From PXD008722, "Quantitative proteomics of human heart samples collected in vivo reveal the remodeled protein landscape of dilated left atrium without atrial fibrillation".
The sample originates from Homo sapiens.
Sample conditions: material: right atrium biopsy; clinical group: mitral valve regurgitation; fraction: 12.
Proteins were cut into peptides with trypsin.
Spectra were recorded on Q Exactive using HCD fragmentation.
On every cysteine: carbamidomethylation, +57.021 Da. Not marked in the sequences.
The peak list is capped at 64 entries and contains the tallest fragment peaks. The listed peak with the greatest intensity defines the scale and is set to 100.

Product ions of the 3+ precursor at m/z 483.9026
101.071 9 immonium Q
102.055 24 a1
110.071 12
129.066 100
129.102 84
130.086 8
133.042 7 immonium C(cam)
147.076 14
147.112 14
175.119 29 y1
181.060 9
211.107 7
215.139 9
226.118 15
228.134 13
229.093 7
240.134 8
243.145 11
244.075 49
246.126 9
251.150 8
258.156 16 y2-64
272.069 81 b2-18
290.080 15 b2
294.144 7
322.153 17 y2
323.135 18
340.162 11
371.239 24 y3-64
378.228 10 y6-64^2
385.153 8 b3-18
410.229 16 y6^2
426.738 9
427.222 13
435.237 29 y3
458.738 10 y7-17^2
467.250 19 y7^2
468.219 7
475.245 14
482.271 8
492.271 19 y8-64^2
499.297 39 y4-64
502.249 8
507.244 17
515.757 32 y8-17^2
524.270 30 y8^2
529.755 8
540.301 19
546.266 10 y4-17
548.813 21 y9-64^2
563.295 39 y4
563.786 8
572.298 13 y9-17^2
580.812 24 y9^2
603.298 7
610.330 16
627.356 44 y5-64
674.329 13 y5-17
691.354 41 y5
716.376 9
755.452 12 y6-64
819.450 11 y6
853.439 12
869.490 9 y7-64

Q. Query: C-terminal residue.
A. Arginine, symbol R.

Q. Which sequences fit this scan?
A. ECLNNKQQLM(+15.99)R - 99%

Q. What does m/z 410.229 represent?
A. Ion: y6^2. m/z: 410.229. Corresponds to the last 6 residues (KQQLMR), charge 2+.